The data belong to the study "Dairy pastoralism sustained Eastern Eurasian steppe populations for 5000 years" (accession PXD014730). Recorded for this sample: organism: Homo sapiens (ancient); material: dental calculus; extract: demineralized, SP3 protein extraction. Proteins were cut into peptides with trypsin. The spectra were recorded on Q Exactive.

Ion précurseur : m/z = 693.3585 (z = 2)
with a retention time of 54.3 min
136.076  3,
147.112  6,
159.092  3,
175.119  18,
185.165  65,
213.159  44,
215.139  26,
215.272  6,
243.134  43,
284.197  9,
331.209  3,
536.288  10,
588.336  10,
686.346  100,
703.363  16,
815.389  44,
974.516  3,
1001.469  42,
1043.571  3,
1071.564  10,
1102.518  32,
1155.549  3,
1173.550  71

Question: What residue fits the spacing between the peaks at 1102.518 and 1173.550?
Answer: The gap comes to 71.032. The residue that fits is alanine (A), residue mass 71.037.

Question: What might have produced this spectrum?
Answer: VIATWEPEEGVR
Chance of being right: 0.99
Runners-up: none close

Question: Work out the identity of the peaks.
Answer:
159.092 → imm(W)
175.119 → y1
185.165 → a2
213.159 → b2
284.197 → b3
331.209 → y3
686.346 → y6
815.389 → y7
1001.469 → y8
1102.518 → y9
1155.549 → y10-H2O
1173.550 → y10

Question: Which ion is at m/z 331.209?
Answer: m/z 331.209, ion y3, the last 3 residues (GVR), charge 1+.